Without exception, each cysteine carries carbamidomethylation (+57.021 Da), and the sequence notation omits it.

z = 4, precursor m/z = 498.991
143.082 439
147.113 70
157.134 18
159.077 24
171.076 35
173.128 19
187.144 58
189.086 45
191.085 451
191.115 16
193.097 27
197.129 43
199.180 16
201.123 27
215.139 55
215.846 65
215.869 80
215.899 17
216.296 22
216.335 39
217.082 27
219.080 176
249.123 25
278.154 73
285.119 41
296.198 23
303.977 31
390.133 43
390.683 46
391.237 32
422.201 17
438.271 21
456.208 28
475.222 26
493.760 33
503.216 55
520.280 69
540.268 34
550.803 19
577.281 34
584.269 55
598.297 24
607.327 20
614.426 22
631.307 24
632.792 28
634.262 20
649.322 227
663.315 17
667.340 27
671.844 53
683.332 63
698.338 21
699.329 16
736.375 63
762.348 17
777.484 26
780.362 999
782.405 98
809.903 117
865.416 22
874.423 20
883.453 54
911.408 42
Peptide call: ASSEFEENLHRFQEAAK
ID confidence: 90%
Alternatives: none in contention
Mods: none | Chemical formula: C86H129N25O30 | Monoisotopic mass: 1991.9337 Da | Cleavages seen: 8 of 16 | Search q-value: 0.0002 | Protein: Endoplasmic reticulum resident protein 27 (ERP27, Q32L47) | Organism: Bos taurus
Fragment ions:
143.082 439 ?
147.113 70 y1
157.134 18 ?
159.077 24 b2
171.076 35 ?
173.128 19 ?
187.144 58 ?
189.086 45 ?
191.085 451 ?
191.115 16 ?
193.097 27 ?
197.129 43 ?
199.180 16 ?
201.123 27 y2-NH3
215.139 55 ?
215.846 65 ?
215.869 80 ?
215.899 17 ?
216.296 22 ?
216.335 39 ?
217.082 27 ?
219.080 176 ?
249.123 25 ?
278.154 73 ?
285.119 41 ?
296.198 23 ?
303.977 31 ?
390.133 43 ?
390.683 46 ?
391.237 32 ?
422.201 17 ?
438.271 21 ?
456.208 28 ?
475.222 26 ?
493.760 33 y8++
503.216 55 ?
520.280 69 ?
540.268 34 y13+++
550.803 19 ?
577.281 34 ?
584.269 55 ?
598.297 24 ?
607.327 20 y10++
614.426 22 ?
631.307 24 ?
632.792 28 ?
634.262 20 ?
649.322 227 ?
663.315 17 ?
667.340 27 ?
671.844 53 y11++
683.332 63 ?
698.338 21 ?
699.329 16 ?
736.375 63 y12++
762.348 17 ?
777.484 26 ?
780.362 999 ?
782.405 98 ?
809.903 117 y13++
865.416 22 y14-H2O++
874.423 20 y14++
883.453 54 ?
911.408 42 ?
Probably mixed in: SMMEEIMK, charge 2, m/z 499.72; its peaks: b2 219.080, y2 278.154, y3 391.237, y4 520.280, y5 649.322, y6 780.362, y7 911.408

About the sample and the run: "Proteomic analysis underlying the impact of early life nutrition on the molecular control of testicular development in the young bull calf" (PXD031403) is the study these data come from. Taxonomy: Bos taurus. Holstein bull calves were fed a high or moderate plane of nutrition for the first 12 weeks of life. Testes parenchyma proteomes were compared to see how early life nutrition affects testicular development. Sample conditions: material: testes parenchyma. The proteins had been digested by trypsin. Fragment spectra were generated by HCD and measured on Q Exactive.